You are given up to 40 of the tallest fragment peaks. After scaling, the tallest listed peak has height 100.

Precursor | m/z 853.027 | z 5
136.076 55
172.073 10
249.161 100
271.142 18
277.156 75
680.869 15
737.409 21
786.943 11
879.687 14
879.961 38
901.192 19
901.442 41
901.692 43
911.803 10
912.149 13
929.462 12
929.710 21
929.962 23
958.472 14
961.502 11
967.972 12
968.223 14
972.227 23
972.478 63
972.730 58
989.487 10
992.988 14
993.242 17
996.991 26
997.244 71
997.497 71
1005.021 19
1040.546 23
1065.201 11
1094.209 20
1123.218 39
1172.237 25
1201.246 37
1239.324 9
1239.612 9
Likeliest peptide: LYVGNLSFSSTEDDVRNHFASYGEVLSVNLITDRETGR
Certainty: fairly confident, 90%
Lower-ranked matches: none found
Chemical formula: C185H286N52O64
Theoretical neutral mass: 4260.0723 Da
Share of listed intensity explained: 49%
Protein match: RNA-binding protein (C3Y92_15630, A0A4V0YR51)
Explained peaks: 136.076 [immonium Y], 172.073 [GN internal], 249.161 [a2], 271.142 [VGN internal], 277.156 [b2], 680.869 [y12^2], 737.409 [y13^2], 786.943 [y14^2], 879.961 [y16^2], 911.803 [y24^3], 929.462 [y8-H2O], 961.502 [y17^2], 1005.021 [y18^2], 1040.546 [y19^2], 1065.201 [y28^3], 1094.209 [y29^3], 1123.218 [y30^3], 1172.237 [y31^3], 1201.246 [y32^3], 1239.612 [y22^2]

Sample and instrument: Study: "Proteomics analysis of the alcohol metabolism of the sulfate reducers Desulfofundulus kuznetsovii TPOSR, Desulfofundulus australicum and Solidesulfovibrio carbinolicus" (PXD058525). Conditions of this sample: material: cells; genotype: wild type; treatment: electron donor: ethanol; dose: 20 mM; medium: sulfate basal medium with cobalt and vitamin B12; time: mid-exponential phase. Peptides were generated by digestion with trypsin. MS instrument: Orbitrap Exploris 480 | fragmentation: HCD.